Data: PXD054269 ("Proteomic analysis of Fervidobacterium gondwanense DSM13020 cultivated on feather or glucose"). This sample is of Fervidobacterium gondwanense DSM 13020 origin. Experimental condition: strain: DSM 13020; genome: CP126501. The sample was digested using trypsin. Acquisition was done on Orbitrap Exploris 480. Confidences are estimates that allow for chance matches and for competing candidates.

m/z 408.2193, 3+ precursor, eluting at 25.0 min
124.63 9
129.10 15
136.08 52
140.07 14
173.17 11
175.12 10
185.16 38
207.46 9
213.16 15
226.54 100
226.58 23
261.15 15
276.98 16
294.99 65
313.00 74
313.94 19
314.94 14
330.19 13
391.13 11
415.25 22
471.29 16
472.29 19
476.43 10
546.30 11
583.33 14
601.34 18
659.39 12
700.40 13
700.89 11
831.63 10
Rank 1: ETYGLINKER
P(correct): 90%
Precursor error: +0.6 ppm
Backbone bonds with an ion: 4 of 9
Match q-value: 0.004
Protein's organism: Fervidobacterium gondwanense
Neutral mass: 1221.636 Da
Order taken from the database: E1-Y3, G4-L5, N7-E9
Matched peaks: {"175.12": "y1", "546.30": "y4", "659.39": "y5", "330.19": "y5 2+", "415.25": "y7 2+", "136.08": "imm(Y)"}